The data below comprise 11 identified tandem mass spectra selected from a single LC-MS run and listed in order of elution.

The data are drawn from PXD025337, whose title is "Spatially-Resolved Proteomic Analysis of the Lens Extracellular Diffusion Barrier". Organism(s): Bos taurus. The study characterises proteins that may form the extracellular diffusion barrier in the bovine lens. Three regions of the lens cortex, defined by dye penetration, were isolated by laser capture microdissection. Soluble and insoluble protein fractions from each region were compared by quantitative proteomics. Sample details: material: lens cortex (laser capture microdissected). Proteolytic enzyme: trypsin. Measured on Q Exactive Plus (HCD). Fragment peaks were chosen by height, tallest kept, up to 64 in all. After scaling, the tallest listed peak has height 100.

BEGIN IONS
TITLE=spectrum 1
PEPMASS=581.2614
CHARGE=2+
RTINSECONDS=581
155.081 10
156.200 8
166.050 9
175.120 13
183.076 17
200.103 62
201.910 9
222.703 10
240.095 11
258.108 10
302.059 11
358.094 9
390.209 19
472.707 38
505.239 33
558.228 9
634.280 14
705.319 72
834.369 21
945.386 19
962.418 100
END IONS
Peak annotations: 175.120 (y1), 390.209 (y3), 505.239 (y4), 634.280 (y5), 705.319 (y6), 834.369 (y7), 962.418 (y8), 200.103 (b2), 945.386 (y8-17), 472.707 (y8-18(2+)), 183.076 (b2-17), 258.108 (int(QE))
Proposed peptides:
1. AQQEAEN(+0.98)SQR [95%]

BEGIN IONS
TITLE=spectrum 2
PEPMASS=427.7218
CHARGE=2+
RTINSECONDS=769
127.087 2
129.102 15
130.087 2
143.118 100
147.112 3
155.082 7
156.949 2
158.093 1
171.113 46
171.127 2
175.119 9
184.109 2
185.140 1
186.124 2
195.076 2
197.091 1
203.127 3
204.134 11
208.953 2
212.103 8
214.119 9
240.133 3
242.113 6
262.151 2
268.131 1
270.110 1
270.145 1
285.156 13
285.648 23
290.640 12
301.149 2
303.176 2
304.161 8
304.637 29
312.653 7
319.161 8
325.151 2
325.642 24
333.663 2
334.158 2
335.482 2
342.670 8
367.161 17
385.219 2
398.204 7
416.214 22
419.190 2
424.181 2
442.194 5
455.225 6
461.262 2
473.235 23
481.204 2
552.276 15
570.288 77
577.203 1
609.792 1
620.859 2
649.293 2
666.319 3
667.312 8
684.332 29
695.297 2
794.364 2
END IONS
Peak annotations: 147.112 (y1), 204.134 (y2), 319.161 (y3), 416.214 (y4), 473.235 (y5), 570.288 (y6), 285.648 (y6(2+)), 684.332 (y7), 342.670 (y7(2+)), 171.113 (b2), 285.156 (b3), 129.102 (y1-18), 130.087 (y1-17), 186.124 (y2-18), 301.149 (y3-18), 398.204 (y4-18), 455.225 (y5-18), 552.276 (y6-18), 666.319 (y7-18), 333.663 (y7-18(2+)), 334.158 (y7-17(2+)), 268.131 (b3-17), 143.118 (a2), 127.087 (int(PG-28)), 155.082 (int(PG)), 184.109 (int(NP-28)), 212.103 (int(NP)), 214.119 (int(VN)), 270.110 (int(GPD)), 367.161 (int(PGPD)), 424.181 (int(PGPDG))
Proposed peptides:
1. AVNPGPDGK [99%]

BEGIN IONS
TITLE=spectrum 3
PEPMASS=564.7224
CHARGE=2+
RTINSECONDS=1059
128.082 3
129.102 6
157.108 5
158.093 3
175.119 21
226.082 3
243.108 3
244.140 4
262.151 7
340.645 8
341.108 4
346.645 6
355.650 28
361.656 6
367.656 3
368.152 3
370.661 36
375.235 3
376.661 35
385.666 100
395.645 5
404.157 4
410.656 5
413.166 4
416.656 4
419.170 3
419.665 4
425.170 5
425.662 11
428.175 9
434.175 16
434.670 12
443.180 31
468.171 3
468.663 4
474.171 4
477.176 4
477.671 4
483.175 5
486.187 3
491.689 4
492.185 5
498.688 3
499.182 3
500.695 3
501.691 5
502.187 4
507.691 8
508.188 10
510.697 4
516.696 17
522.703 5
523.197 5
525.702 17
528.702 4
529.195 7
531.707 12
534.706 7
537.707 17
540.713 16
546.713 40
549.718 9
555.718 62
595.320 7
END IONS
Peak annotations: 175.119 (y1), 262.151 (y2), 375.235 (y3), 595.320 (y5), 443.180 (y7(2+)), 500.695 (y8(2+)), 477.671 (b8(2+)), 157.108 (y1-18), 158.093 (y1-17), 244.140 (y2-18), 434.175 (y7-18(2+)), 434.670 (y7-17(2+)), 491.689 (y8-18(2+)), 492.185 (y8-17(2+)), 226.082 (b2-18), 468.663 (b8-18(2+)), 555.718 (prec-18(2+))
Proposed peptides:
1. QDDHGYISR with a calcium ion in place of two protons (+37.947 Da) (unlocalised) [90%]

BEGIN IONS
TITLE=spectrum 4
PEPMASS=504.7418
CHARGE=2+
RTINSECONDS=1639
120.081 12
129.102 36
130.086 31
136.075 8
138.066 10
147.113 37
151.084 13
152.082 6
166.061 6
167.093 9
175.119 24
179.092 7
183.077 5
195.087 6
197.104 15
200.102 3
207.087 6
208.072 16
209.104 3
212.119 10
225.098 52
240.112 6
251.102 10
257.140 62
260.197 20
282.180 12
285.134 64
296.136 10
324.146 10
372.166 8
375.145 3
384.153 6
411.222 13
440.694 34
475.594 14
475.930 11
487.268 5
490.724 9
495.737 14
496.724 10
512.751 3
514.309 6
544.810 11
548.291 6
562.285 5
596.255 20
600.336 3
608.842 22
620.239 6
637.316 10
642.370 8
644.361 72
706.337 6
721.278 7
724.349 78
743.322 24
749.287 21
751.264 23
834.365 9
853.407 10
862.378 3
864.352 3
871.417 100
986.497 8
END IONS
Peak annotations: 147.113 (y1), 260.197 (y2), 637.316 (y5), 724.349 (y6), 871.417 (y7), 285.134 (b2), 372.166 (b3), 620.239 (b5), 749.287 (b6), 375.145 (b6(2+)), 862.378 (b7), 129.102 (y1-18), 130.086 (y1-17), 706.337 (y6-18), 853.407 (y7-18), 257.140 (a2), 495.737 (prec-18(2+)), 120.081 (F immonium)
Proposed peptides:
1. HFSPEELK, carrying a sodium ion in place of a proton (+21.982 Da) at an undetermined site [90%]

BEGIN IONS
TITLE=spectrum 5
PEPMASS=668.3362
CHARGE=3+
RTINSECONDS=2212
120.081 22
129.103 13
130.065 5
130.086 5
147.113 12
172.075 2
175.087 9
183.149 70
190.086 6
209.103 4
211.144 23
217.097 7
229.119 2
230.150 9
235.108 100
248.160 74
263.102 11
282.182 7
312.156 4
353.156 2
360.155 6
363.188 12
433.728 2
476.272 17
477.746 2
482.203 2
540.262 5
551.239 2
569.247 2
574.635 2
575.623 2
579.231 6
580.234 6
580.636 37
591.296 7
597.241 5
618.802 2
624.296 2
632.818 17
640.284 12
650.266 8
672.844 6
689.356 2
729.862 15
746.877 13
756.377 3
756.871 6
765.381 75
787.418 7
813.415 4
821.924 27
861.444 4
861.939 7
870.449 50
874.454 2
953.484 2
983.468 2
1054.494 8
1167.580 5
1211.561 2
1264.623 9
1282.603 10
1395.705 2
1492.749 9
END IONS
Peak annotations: 147.113 (y1), 248.160 (y2), 363.188 (y3), 476.272 (y4), 591.296 (y5), 787.418 (y7), 874.454 (y8), 672.844 (y12(2+)), 729.862 (y13(2+)), 765.381 (y14(2+)), 821.924 (y15(2+)), 870.449 (y16(2+)), 580.636 (y16(3+)), 263.102 (b2), 360.155 (b3), 129.103 (y1-18), 130.086 (y1-17), 230.150 (y2-18), 756.377 (y14-18(2+)), 756.871 (y14-17(2+)), 813.415 (y15-17(2+)), 861.444 (y16-18(2+)), 861.939 (y16-17(2+)), 235.108 (a2), 183.149 (int(PI-28)), 211.144 (int(PI)), 229.119 (int(DI)), 282.182 (int(PIA)), 312.156 (int(PVD)), 120.081 (F immonium)
Proposed peptides:
1. DFPIANGERQSPVDIDTK picked at isotope +1 [99%]

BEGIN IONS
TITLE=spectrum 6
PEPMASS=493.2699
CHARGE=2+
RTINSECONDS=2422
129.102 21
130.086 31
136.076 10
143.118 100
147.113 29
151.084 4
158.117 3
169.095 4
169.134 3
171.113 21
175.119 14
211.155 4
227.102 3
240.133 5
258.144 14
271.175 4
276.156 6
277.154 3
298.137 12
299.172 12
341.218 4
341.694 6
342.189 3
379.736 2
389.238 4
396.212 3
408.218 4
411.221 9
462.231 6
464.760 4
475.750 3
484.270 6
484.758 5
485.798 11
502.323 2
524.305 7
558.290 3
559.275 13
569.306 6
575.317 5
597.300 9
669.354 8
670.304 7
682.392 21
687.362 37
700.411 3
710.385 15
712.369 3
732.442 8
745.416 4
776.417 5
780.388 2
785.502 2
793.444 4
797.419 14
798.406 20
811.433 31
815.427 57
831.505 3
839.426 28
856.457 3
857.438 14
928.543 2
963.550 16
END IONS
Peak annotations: 147.113 (y1), 298.137 (y2), 411.221 (y3), 524.305 (y4), 815.427 (y6), 408.218 (y6(2+)), 464.760 (y7(2+)), 171.113 (b2), 299.172 (b3), 462.231 (b4), 575.317 (b5), 839.426 (b7), 129.102 (y1-18), 130.086 (y1-17), 669.354 (y5-18), 797.419 (y6-18), 798.406 (y6-17), 558.290 (b5-17), 143.118 (a2), 271.175 (a3), 811.433 (a7), 484.270 (prec-18(2+)), 484.758 (prec-17(2+)), 277.154 (int(YL)), 136.076 (Y immonium)
Proposed peptides:
1. GLQYLLEK and a sodium ion in place of a proton (+21.982 Da), position not fixed by the fragments [90%]

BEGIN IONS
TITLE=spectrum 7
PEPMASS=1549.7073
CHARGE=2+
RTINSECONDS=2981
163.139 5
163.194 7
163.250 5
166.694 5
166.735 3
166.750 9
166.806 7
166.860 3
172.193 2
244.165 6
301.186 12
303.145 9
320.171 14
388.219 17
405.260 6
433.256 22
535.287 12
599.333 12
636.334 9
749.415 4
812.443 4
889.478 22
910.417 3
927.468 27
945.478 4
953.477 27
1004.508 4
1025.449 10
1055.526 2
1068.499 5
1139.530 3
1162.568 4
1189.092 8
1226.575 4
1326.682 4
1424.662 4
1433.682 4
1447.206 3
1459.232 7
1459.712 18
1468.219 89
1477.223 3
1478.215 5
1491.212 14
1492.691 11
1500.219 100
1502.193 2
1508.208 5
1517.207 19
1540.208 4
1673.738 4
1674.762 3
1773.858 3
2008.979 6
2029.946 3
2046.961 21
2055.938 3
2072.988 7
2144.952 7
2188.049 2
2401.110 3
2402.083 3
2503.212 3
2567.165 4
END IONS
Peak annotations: 244.165 (y2), 301.186 (y3), 388.219 (y4), 535.287 (y5), 636.334 (y6), 749.415 (y7), 953.477 (y9), 1068.499 (y10), 1139.530 (y11), 1226.575 (y12), 1673.738 (y16), 2072.988 (y20), 2401.110 (y23), 320.171 (b2), 433.256 (b3), 910.417 (b7), 1025.449 (b8), 1424.662 (b12), 2144.952 (b19), 889.478 (y9-64), 1004.508 (y10-64), 1162.568 (y12-64), 2055.938 (y20-17), 2567.165 (y25-98), 303.145 (b2-17), 599.333 (b5-98), 812.443 (b7-98), 927.468 (b8-98), 1055.526 (b9-98), 1326.682 (b12-98), 1773.858 (b16-98), 2046.961 (b19-98), 405.260 (a3), 1500.219 (prec-98(2+)), 1517.207 (prec-64(2+)), 1540.208 (prec-18(2+))
Proposed peptides:
1. YRLPS(+79.97)NVDQSALSC(+57.02)SLSADGM(+15.99)LTFSGPK picked at isotope +1 [99%]

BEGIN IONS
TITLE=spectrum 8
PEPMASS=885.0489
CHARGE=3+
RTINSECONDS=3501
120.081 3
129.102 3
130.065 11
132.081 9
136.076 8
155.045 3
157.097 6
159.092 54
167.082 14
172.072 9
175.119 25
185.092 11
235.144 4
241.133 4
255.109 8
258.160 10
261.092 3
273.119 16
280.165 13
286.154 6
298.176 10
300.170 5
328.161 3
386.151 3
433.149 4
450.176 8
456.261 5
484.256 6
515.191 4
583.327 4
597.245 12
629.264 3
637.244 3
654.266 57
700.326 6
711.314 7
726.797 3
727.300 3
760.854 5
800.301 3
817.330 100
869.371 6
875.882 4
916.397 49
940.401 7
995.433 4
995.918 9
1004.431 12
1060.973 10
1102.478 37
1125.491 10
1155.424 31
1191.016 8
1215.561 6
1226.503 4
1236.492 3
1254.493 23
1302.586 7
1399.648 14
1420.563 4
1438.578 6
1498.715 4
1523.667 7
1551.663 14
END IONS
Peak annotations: 175.119 (y1), 450.176 (y3), 597.245 (y4), 654.266 (y5), 817.330 (y6), 916.397 (y7), 1102.478 (y8), 1215.561 (y9), 1302.586 (y10), 1399.648 (y11), 700.326 (y11(2+)), 1498.715 (y12), 875.882 (y14(2+)), 940.401 (y15(2+)), 1004.431 (y16(2+)), 1060.973 (y17(2+)), 1125.491 (y18(2+)), 1191.016 (y19(2+)), 172.072 (b2), 273.119 (b3), 1155.424 (b10), 1254.493 (b11), 1438.578 (b13), 1551.663 (b14), 433.149 (y3-17), 637.244 (y5-17), 800.301 (y6-17), 995.433 (y16-18(2+)), 995.918 (y16-17(2+)), 155.045 (b2-17), 255.109 (b3-18), 386.151 (b4-18), 515.191 (b5-18), 629.264 (b6-17), 1236.492 (b11-18), 1420.563 (b13-18), 1226.503 (a11), 1523.667 (a14), 157.097 (int(PS-28)), 167.082 (int(PS-18)), 185.092 (int(PS)), 258.160 (int(WV-28)), 261.092 (int(ME)), 280.165 (int(PSL-18)), 286.154 (int(WV)), 298.176 (int(PSL)), 300.170 (int(LW)), 484.256 (int(PSLW)), 583.327 (int(PSLWV)), 120.081 (F immonium), 136.076 (Y immonium), 159.092 (W immonium)
Proposed peptides:
1. GNTMEIQEDDVPSLWVYGFC(+57.02)DR with a sodium ion in place of a proton (+21.982 Da) (unlocalised) [90%]

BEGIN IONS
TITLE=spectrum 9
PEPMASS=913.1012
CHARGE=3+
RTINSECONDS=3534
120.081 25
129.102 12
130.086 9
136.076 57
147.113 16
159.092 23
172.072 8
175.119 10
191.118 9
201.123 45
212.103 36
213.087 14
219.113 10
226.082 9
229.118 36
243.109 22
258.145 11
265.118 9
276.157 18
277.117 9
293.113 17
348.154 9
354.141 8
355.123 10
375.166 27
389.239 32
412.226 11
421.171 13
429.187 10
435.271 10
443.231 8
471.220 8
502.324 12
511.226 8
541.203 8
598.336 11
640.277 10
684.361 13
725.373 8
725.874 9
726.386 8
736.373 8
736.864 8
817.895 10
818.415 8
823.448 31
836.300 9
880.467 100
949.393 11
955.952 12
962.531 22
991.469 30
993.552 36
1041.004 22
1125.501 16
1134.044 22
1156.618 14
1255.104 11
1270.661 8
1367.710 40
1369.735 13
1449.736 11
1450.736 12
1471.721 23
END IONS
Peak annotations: 147.113 (y1), 276.157 (y2), 389.239 (y3), 502.324 (y4), 962.531 (y8), 1449.736 (y12), 725.373 (y12(2+)), 955.952 (y15(2+)), 991.469 (y16(2+)), 1041.004 (y17(2+)), 1134.044 (y18(2+)), 1255.104 (y21(2+)), 229.118 (b2), 471.220 (b5), 1125.501 (b10), 129.102 (y1-18), 130.086 (y1-17), 258.145 (y2-18), 640.277 (b6-17), 201.123 (a2), 172.072 (int(NG)), 191.118 (int(AF-28)), 213.087 (int(PD)), 219.113 (int(AF)), 243.109 (int(NGA)), 429.187 (int(NGAW)), 120.081 (F immonium), 136.076 (Y immonium), 159.092 (W immonium), 725.874 (y12(2+) 13C), 1450.736 (y12 13C)
Proposed peptides:
1. VENGAWVAFEYPDFQGQQFILEK, carrying a sodium ion in place of a proton (+21.982 Da) at an undetermined site [90%]

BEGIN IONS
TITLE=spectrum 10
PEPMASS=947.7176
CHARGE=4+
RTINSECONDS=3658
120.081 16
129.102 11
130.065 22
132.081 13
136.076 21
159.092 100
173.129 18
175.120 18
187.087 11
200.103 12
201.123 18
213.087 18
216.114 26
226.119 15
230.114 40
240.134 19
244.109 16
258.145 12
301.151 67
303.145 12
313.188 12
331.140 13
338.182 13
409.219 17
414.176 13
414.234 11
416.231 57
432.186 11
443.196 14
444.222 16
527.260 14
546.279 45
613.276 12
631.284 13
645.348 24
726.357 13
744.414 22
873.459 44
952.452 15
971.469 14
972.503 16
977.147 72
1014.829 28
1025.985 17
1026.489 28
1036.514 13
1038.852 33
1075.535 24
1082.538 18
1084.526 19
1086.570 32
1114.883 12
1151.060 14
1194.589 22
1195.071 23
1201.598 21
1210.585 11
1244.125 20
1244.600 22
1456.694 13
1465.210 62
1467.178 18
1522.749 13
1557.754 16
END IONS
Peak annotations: 175.120 (y1), 338.182 (y2), 409.219 (y3), 546.279 (y4), 645.348 (y5), 744.414 (y6), 873.459 (y7), 1086.570 (y9), 1201.598 (y10), 952.452 (y16(2+)), 1025.985 (y17(2+)), 1082.538 (y18(2+)), 1151.060 (y19(2+)), 1194.589 (y20(2+)), 1244.125 (y21(2+)), 1465.210 (y25(2+)), 977.147 (y25(3+)), 1114.883 (y29(3+)), 201.123 (b2), 258.145 (b3), 444.222 (b4), 1014.829 (b27(3+)), 1456.694 (y25-17(2+)), 240.134 (b3-18), 527.260 (b5-18), 726.357 (b7-18), 173.129 (a2), 416.231 (a4), 200.103 (int(QA)), 213.087 (int(PD)), 216.114 (int(GW-28)), 230.114 (int(TQ)), 244.109 (int(GW)), 301.151 (int(TQA)), 313.188 (int(QAL)), 331.140 (int(SGW)), 414.234 (int(TQAL)), 432.186 (int(SGWT)), 443.196 (int(PDMV)), 120.081 (F immonium), 136.076 (Y immonium), 159.092 (W immonium), 1026.489 (y17(2+) 13C)
Proposed peptides:
1. ISGWTQALPDMVVSHLFGKEEMQN(+0.98)NVEVVHAYR picked at isotope +2 [85%]
2. other [15%]

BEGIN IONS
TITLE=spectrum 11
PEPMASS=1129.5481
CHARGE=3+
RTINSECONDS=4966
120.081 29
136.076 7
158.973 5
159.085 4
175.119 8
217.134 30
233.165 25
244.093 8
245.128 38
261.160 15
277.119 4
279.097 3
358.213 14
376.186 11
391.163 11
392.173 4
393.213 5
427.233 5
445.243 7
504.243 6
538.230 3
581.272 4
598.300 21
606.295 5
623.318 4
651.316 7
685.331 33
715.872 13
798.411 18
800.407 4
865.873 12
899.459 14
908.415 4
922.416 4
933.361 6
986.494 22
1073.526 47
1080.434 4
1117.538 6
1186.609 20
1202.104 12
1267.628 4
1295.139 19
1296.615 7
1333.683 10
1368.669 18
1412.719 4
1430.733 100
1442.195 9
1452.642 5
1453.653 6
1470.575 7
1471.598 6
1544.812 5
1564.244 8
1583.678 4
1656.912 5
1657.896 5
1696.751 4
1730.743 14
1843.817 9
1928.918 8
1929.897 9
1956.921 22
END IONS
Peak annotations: 175.119 (y1), 598.300 (y4), 685.331 (y5), 798.411 (y6), 899.459 (y7), 986.494 (y8), 1073.526 (y9), 1186.609 (y10), 1333.683 (y11), 1430.733 (y12), 715.872 (y12(2+)), 1656.912 (y14), 1202.104 (y20(2+)), 1295.139 (y22(2+)), 1368.669 (y23(2+)), 1442.195 (y24(2+)), 261.160 (b2), 376.186 (b3), 504.243 (b4), 651.316 (b5), 1452.642 (b12), 1730.743 (b14), 1843.817 (b15), 1956.921 (b16), 581.272 (y4-17), 1412.719 (y12-18), 233.165 (a2), 623.318 (a5), 1928.918 (a16), 217.134 (int(PF-28)), 244.093 (int(DQ)), 245.128 (int(PF)), 279.097 (int(YD)), 358.213 (int(LPF)), 391.163 (int(FDQ)), 445.243 (int(PFLS)), 538.230 (int(FDQF)), 120.081 (F immonium), 136.076 (Y immonium), 1453.653 (b12 13C)
Proposed peptides:
1. LFDQFFGEGLFEYDLLPFLSSTISPYYR + a sodium ion in place of a proton (+21.982 Da) (site open) [90%]